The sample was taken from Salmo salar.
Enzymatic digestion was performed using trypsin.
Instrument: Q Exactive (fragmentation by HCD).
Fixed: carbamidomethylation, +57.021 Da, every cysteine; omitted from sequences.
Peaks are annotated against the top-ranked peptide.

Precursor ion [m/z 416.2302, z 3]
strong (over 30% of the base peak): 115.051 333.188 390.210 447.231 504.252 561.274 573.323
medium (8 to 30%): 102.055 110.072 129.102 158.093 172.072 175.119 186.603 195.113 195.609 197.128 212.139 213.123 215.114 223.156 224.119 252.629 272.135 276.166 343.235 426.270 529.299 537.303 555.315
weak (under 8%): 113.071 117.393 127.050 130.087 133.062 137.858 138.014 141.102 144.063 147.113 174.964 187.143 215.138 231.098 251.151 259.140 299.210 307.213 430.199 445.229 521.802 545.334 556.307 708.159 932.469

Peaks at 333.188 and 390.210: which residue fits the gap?
Gap: 57.022 | Match: glycine (G) | Residue mass: 57.021

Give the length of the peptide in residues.
13 residues in total.

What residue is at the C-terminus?
R (arginine).

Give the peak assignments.
175.119 y1+ +R
276.166 y2+ +T
333.188 y3+ +G
390.210 y4+ +G
195.609 y4++
447.231 y5+ +G
224.119 y5++
504.252 y6+ +G
252.629 y6++
561.274 y7+ +G
343.235 b3+ +KTI
573.323 b5+ +TE
158.093 y1-NH3+
259.140 y2-NH3+
186.603 y4-H2O++
215.114 y5-H2O++
272.135 y7-H2O++
212.139 b2-H2O+
213.123 b2-NH3+
426.270 b4-H2O+
555.315 b5-H2O+
115.051 internal-GG
172.072 internal-GGG
187.143 internal-TI-CO
197.128 internal-TI-H2O
215.138 internal-TI
231.098 internal-TE
445.229 internal-TITE
102.055 immonium E

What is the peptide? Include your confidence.
KTITELGGGGGTR
Reliability: 99%